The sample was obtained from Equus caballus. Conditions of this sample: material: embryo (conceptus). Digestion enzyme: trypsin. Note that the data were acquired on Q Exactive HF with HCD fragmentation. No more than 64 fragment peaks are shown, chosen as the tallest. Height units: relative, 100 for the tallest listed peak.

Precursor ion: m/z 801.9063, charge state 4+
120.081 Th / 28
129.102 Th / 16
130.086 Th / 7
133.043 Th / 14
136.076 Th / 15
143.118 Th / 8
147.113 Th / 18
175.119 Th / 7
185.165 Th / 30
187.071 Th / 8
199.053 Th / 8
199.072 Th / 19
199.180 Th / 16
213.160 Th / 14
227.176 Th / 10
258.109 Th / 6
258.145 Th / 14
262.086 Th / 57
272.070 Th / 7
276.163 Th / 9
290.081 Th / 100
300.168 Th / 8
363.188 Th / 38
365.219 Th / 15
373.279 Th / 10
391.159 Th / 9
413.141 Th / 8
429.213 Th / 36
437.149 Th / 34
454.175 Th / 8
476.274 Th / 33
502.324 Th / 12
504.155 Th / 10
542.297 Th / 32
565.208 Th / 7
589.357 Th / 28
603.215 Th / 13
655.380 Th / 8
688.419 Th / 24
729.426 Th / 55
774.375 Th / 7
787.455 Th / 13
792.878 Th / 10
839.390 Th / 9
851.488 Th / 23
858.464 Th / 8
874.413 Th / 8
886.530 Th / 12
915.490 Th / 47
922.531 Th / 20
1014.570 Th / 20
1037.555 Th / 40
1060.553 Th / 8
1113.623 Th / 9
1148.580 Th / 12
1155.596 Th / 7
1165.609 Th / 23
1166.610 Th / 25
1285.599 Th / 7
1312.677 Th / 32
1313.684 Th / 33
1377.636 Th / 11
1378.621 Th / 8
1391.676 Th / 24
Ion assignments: 175.12 -> y1; 276.16 -> y2; 476.27 -> y4; 729.43 -> y7; 365.22 -> y7++; 858.46 -> y8; 915.49 -> y9; 1014.57 -> y10; 1113.62 -> y11; 227.18 -> b2; 1377.64 -> b12; 774.38 -> b14++; 874.41 -> b16++; 199.18 -> a2; 258.11 -> int(GEA); 258.15 -> int(AVS); 136.08 -> Imm-Y
Candidate sequences:
1. ILTVEDHYYEGGIGEAVSSAVVGEPGVTVTR (strong)
Modifications: none
Calculated monoisotopic mass: 3203.5986 Da
Error: -0.8 ppm
Share of listed intensity explained: 24%
Backbone bonds with an ion: 12 of 30
Measured neutral mass: 3203.596 Da
Apparently also in the isolation window: C(+57.02)EFQDAYVLLSEK (2+, m/z 801.38): 147.11 -> y1; 290.08 -> b2; 363.19 -> y3; 437.15 -> b3; 565.21 -> b4; 589.36 -> y5; 851.49 -> y7; 922.53 -> y8; 1037.56 -> y9; 1165.61 -> y10; 1312.68 -> y11